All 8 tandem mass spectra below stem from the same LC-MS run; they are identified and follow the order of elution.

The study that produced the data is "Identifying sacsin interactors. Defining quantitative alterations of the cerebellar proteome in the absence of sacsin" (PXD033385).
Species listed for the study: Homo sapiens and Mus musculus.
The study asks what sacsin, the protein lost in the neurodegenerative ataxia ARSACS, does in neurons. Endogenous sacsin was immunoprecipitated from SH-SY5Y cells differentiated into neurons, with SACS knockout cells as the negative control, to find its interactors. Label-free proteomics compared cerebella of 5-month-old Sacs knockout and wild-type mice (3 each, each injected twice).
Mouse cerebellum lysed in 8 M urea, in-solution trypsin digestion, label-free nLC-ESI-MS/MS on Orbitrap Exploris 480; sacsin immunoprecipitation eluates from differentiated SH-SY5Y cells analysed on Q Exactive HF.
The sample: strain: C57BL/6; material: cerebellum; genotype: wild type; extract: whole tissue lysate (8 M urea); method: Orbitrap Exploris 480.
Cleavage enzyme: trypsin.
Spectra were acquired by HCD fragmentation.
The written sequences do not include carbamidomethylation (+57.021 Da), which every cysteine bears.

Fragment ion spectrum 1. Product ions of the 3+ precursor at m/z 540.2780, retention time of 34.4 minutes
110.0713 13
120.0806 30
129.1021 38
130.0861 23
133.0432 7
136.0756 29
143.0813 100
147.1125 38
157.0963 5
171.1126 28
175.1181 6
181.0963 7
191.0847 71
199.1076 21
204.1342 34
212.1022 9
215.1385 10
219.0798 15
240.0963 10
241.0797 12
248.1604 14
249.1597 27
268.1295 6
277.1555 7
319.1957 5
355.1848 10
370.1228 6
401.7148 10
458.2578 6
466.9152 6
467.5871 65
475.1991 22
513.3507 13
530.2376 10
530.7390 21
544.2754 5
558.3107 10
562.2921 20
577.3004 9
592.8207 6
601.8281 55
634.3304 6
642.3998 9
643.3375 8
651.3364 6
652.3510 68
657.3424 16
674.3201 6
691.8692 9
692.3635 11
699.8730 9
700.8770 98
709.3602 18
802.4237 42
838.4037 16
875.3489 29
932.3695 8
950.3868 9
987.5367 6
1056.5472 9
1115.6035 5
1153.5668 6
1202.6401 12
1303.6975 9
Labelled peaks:
| m/z | ion |
|---|---|
| 147.11 | y1 |
| 248.16 | y2 |
| 319.20 | y3 |
| 1115.60 | y11 |
| 558.31 | y11 2+ |
| 1202.64 | y12 |
| 601.83 | y12 2+ |
| 1303.70 | y13 |
| 652.35 | y13 2+ |
| 700.88 | y14 2+ |
| 467.59 | y14 3+ |
| 219.08 | b2 |
| 129.10 | y1-H2O |
| 130.09 | y1-NH3 |
| 592.82 | y12-H2O 2+ |
| 643.34 | y13-H2O 2+ |
| 691.87 | y14-H2O 2+ |
| 692.36 | y14-NH3 2+ |
| 191.08 | a2 |
Shortlist:
  SMPTSGALDRVANATK	good
Protein's organism: Mus musculus
Observed mass: 1617.812 Da

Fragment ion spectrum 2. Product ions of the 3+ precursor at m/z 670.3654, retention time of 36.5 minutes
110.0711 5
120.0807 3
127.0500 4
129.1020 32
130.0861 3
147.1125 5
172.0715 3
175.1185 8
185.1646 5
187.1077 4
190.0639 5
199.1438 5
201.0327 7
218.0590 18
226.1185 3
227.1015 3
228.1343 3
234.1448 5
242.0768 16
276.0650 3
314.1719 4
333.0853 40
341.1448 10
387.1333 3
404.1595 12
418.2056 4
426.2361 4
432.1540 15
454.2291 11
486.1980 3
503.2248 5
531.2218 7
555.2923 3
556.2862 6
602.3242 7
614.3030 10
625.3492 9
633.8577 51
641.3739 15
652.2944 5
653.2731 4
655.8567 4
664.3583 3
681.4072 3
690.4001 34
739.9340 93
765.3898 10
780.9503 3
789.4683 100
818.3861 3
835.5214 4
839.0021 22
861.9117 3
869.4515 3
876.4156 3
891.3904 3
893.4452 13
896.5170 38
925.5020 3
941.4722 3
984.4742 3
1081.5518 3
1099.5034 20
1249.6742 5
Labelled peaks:
| m/z | ion |
|---|---|
| 175.12 | y1 |
| 633.86 | y12 2+ |
| 690.40 | y13 2+ |
| 739.93 | y14 2+ |
| 789.47 | y15 2+ |
| 839.00 | y16 2+ |
| 896.52 | y17 2+ |
| 218.06 | b2 |
| 333.09 | b3 |
| 432.15 | b4 |
| 531.22 | b5 |
| 925.50 | y8-NH3 |
| 1249.67 | y12-NH3 |
| 625.35 | y12-NH3 2+ |
| 780.95 | y15-NH3 2+ |
| 893.45 | b9-H2O |
| 190.06 | a2 |
| 404.16 | a4 |
| 503.22 | a5 |
| 664.36 | parent-H2O 3+ |
| 199.14 | int VV |
| 226.12 | int PAG |
| 228.13 | int AGV |
| 276.07 | int CD |
| 314.17 | int DVV |
Shortlist:
  GCDVVVIPAGVPRKPGMTR	good
Observed mass: 2008.074 Da

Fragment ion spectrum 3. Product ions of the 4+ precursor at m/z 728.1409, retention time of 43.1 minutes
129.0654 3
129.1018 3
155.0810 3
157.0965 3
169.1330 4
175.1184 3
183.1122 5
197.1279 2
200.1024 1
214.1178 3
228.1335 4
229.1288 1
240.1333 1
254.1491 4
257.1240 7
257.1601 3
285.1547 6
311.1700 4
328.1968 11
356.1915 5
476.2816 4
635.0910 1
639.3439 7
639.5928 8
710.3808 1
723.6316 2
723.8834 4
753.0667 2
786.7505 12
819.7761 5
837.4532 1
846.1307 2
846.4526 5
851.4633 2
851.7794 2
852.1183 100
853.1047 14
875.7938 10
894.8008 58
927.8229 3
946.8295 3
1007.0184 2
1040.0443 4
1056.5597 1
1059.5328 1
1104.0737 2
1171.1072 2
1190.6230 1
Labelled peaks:
| m/z | ion |
|---|---|
| 175.12 | y1 |
| 476.28 | y4 |
| 1059.53 | y9 |
| 710.38 | y18 3+ |
| 753.07 | y19 3+ |
| 786.75 | y20 3+ |
| 819.78 | y21 3+ |
| 852.12 | y22 3+ |
| 875.79 | y23 3+ |
| 894.80 | y24 3+ |
| 927.82 | y25 3+ |
| 946.83 | y26 3+ |
| 129.07 | b2 |
| 228.13 | b3 |
| 285.15 | b4 |
| 356.19 | b5 |
| 1007.02 | y17-NH3 2+ |
| 1056.56 | y18-NH3 2+ |
| 1171.11 | y20-NH3 2+ |
| 257.16 | a4 |
| 328.20 | a5 |
| 723.63 | parent-H2O 4+ |
| 723.88 | parent-NH3 4+ |
| 129.10 | int GV-CO |
| 157.10 | int GV |
| 169.13 | int PV-CO |
| 197.13 | int PV |
| 214.12 | int GVG |
Shortlist:
  AGVGAPVTQVTLQSTQRRPELEDSTLR	good
Protein's organism: Mus musculus
Observed mass: 2908.534 Da

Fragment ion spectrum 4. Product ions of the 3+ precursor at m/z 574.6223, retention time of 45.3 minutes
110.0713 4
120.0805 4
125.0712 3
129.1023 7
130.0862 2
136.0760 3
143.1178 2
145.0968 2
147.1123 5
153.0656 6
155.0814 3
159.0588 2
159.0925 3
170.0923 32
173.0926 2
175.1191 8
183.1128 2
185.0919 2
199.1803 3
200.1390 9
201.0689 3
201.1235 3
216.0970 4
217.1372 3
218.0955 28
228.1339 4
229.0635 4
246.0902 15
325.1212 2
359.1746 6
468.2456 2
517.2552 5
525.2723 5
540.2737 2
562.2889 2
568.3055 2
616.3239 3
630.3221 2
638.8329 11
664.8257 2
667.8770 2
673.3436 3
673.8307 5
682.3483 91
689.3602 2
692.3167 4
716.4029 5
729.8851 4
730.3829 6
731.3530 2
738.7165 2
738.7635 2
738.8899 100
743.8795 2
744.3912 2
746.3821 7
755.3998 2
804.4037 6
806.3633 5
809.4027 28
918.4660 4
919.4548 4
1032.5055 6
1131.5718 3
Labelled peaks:
| m/z | ion |
|---|---|
| 175.12 | y1 |
| 517.26 | y4 |
| 616.32 | y5 |
| 468.25 | y7 2+ |
| 525.27 | y8 2+ |
| 638.83 | y10 2+ |
| 682.35 | y11 2+ |
| 738.89 | y12 2+ |
| 804.40 | y13 2+ |
| 246.09 | b2 |
| 359.17 | b3 |
| 755.40 | y6-NH3 |
| 918.47 | y7-NH3 |
| 1032.51 | y8-NH3 |
| 1131.57 | y9-NH3 |
| 630.32 | y10-NH3 2+ |
| 673.83 | y11-NH3 2+ |
| 729.89 | y12-H2O 2+ |
| 730.38 | y12-NH3 2+ |
| 229.06 | b2-NH3 |
| 218.10 | a2 |
| 183.11 | int LS-H2O |
| 200.14 | int QV-CO |
| 201.12 | int LS |
| 216.10 | int SQ |
| 228.13 | int QV |
| 136.08 | immonium Y |
Shortlist:
  NMLSQVNYRVPNMR	firm
Observed mass: 1720.845 Da

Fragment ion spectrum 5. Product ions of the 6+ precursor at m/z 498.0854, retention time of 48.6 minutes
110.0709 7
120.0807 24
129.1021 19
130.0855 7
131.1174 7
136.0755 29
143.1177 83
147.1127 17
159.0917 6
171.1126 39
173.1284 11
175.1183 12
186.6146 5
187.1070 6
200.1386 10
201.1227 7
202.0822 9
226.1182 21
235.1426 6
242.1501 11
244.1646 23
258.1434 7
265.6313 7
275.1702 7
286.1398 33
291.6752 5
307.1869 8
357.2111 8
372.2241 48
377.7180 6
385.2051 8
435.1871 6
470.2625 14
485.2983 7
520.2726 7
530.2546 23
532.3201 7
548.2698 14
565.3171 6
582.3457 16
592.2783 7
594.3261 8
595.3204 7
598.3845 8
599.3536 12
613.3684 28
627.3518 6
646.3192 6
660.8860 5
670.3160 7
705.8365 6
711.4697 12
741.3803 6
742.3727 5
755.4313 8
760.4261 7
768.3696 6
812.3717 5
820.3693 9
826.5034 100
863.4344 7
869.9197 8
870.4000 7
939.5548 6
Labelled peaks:
| m/z | ion |
|---|---|
| 147.11 | y1 |
| 275.17 | y2 |
| 372.22 | y3 |
| 186.61 | y3 2+ |
| 599.35 | y5 |
| 755.43 | y7 |
| 171.11 | b2 |
| 286.14 | b3 |
| 385.21 | b4 |
| 548.27 | b5 |
| 129.10 | y1-H2O |
| 130.09 | y1-NH3 |
| 530.25 | b5-H2O |
| 143.12 | a2 |
| 258.14 | a3 |
| 357.21 | a4 |
| 520.27 | a5 |
| 226.12 | int PQ |
| 435.19 | int GDVY |
| 110.07 | immonium H |
| 120.08 | immonium F |
| 136.08 | immonium Y |
Shortlist:
  LGDVYVNDAFGTAHRAHSSMVGVNLPQK	good
Observed mass: 2982.469 Da

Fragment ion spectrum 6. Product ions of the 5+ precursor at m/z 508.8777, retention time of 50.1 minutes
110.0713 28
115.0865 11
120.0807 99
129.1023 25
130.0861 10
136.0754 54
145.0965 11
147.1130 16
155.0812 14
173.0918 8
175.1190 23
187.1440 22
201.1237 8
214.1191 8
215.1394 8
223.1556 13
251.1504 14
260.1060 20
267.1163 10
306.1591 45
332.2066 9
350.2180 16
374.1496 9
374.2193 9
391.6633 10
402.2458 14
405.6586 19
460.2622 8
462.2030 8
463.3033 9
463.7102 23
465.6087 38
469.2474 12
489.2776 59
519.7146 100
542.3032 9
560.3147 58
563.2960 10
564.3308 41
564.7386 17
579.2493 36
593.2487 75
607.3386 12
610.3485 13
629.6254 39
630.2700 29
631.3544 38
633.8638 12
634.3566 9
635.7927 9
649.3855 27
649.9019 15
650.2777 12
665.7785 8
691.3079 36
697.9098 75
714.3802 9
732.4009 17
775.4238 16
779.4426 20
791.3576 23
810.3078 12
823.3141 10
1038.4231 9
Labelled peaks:
| m/z | ion |
|---|---|
| 147.11 | y1 |
| 564.33 | y9 2+ |
| 649.39 | y11 2+ |
| 697.91 | y12 2+ |
| 465.61 | y12 3+ |
| 779.44 | y13 2+ |
| 251.15 | b2 |
| 350.22 | b3 |
| 463.30 | b4 |
| 129.10 | y1-H2O |
| 130.09 | y1-NH3 |
| 332.21 | b3-H2O |
| 223.16 | a2 |
| 110.07 | immonium H |
| 136.08 | immonium Y |
Shortlist:
  HIVLSGGSTMYPGLPSRLERELK	good
Protein's organism: Homo sapiens
Observed mass: 2539.352 Da

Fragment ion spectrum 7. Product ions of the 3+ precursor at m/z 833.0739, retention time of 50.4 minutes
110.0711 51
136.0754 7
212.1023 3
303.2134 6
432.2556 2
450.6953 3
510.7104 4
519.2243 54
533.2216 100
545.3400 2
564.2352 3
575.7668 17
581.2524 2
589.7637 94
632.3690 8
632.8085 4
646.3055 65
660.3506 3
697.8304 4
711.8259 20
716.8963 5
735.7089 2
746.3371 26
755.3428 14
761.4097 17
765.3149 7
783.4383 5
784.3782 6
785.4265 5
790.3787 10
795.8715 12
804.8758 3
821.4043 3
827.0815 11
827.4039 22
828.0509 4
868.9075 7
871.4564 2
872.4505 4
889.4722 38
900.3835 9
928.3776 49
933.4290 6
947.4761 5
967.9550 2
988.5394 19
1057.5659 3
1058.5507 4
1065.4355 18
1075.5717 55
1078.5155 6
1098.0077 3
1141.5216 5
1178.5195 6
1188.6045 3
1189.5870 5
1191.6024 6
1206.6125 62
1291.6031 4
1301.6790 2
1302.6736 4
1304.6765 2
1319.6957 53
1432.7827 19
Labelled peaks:
| m/z | ion |
|---|---|
| 303.21 | y2 |
| 432.26 | y3 |
| 545.34 | y4 |
| 632.37 | y5 |
| 761.41 | y6 |
| 889.47 | y7 |
| 988.54 | y8 |
| 1075.57 | y9 |
| 1206.61 | y10 |
| 1319.70 | y11 |
| 660.35 | y11 2+ |
| 1432.78 | y12 |
| 716.90 | y12 2+ |
| 785.43 | y13 2+ |
| 735.71 | y18 3+ |
| 564.24 | b4 |
| 765.31 | b6 |
| 928.38 | b7 |
| 1065.44 | b8 |
| 533.22 | b8 2+ |
| 1178.52 | b9 |
| 589.76 | b9 2+ |
| 1291.60 | b10 |
| 646.31 | b10 2+ |
| 711.83 | b11 2+ |
| 755.34 | b12 2+ |
| 804.88 | b13 2+ |
| 868.91 | b14 2+ |
| 933.43 | b15 2+ |
| 1098.01 | b18 2+ |
| 871.46 | y7-H2O |
| 872.45 | y7-NH3 |
| 1057.57 | y9-H2O |
| 1058.55 | y9-NH3 |
| 1188.60 | y10-H2O |
| 1189.59 | y10-NH3 |
| 1301.68 | y11-H2O |
| 1302.67 | y11-NH3 |
| 581.25 | b9-NH3 2+ |
| 746.34 | b12-H2O 2+ |
| 795.87 | b13-H2O 2+ |
| 900.38 | a7 |
| 827.40 | parent-NH3 3+ |
| 110.07 | immonium H |
| 136.08 | immonium Y |
Shortlist:
  YERDSNYHLLMSVQESLERK	firm
Observed mass: 2496.200 Da

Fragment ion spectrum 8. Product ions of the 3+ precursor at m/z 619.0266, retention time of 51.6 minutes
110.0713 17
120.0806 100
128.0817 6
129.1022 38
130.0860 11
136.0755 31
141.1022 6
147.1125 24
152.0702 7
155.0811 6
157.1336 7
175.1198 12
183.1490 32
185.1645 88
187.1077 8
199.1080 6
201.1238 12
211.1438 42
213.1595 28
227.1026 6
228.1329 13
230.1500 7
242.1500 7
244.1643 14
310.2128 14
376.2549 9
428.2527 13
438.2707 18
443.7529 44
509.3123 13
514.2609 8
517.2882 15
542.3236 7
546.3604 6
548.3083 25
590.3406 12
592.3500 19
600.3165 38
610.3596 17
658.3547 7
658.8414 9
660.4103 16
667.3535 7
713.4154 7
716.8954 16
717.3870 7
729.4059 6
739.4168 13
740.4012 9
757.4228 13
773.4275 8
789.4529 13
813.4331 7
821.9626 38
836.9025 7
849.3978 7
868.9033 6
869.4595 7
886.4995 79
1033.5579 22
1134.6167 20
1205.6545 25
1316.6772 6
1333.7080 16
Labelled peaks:
| m/z | ion |
|---|---|
| 147.11 | y1 |
| 376.25 | y3 |
| 546.36 | y5 |
| 660.41 | y6 |
| 789.45 | y7 |
| 886.50 | y8 |
| 443.75 | y8 2+ |
| 1033.56 | y9 |
| 517.29 | y9 2+ |
| 1134.62 | y10 |
| 1205.65 | y11 |
| 1333.71 | y12 |
| 667.35 | y12 2+ |
| 716.90 | y13 2+ |
| 773.43 | y14 2+ |
| 821.96 | y15 2+ |
| 548.31 | y15 3+ |
| 213.16 | b2 |
| 310.21 | b3 |
| 129.10 | y1-H2O |
| 130.09 | y1-NH3 |
| 1316.68 | y12-NH3 |
| 658.35 | y12-H2O 2+ |
| 658.84 | y12-NH3 2+ |
| 185.16 | a2 |
| 183.15 | int PL-CO |
| 199.11 | int PE-CO |
| 201.12 | int VT |
| 211.14 | int PL |
| 227.10 | int PE |
| 228.13 | int VQ |
| 230.15 | int TK |
| 438.27 | int PLVQ |
| 610.36 | int PLVQAT |
| 120.08 | immonium F |
Shortlist:
  LVPLVQATFPENAVTKK	firm
Protein's organism: Mus musculus
Observed mass: 1854.058 Da